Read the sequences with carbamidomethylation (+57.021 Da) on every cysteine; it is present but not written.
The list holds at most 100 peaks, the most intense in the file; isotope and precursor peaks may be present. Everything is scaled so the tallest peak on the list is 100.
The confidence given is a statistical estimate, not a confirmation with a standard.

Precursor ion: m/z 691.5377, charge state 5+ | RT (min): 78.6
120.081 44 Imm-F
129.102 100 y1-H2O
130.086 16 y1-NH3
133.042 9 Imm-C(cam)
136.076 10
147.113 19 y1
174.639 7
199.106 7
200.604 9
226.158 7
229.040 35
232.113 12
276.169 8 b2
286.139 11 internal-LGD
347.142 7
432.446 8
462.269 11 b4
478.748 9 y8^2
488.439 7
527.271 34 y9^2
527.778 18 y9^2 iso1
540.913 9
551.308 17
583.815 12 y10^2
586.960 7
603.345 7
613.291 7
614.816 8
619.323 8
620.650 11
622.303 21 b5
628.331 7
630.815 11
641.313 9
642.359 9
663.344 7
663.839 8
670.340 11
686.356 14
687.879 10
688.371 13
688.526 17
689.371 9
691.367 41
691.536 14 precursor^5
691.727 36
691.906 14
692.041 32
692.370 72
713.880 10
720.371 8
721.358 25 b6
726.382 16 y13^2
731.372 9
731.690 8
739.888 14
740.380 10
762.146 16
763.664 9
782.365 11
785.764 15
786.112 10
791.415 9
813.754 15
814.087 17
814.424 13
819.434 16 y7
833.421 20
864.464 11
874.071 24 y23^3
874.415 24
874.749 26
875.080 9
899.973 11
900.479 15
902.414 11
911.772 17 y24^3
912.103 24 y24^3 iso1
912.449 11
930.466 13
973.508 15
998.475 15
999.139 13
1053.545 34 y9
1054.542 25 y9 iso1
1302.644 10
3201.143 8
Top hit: KFSVCVLGDQQHCDEAKAVDIPHMDIEALK (high)
Modified residues: only the fixed ones
Elemental formula: C148H237N41O48S3
Calculated mass: 3452.6527 Da
Mass error: -0.2 ppm
Explained intensity: 36%
Bond coverage: 11 of 29
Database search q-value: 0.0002
Protein match: Large ribosomal subunit protein uL1 (RPL10A, P62906)
Residues: 62-91
Residues the ladder does not order: K1-F2, S3-V4, G8-K17, A18-D20, M24-L29

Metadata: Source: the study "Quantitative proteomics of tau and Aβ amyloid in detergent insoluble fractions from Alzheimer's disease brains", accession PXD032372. Sample source (organism): Homo sapiens. Conditions of this sample: material: frontal cortex; clinical group: Alzheimer's disease. Digested with Lys-N. Precursors were fragmented using HCD; instrument: Orbitrap Eclipse.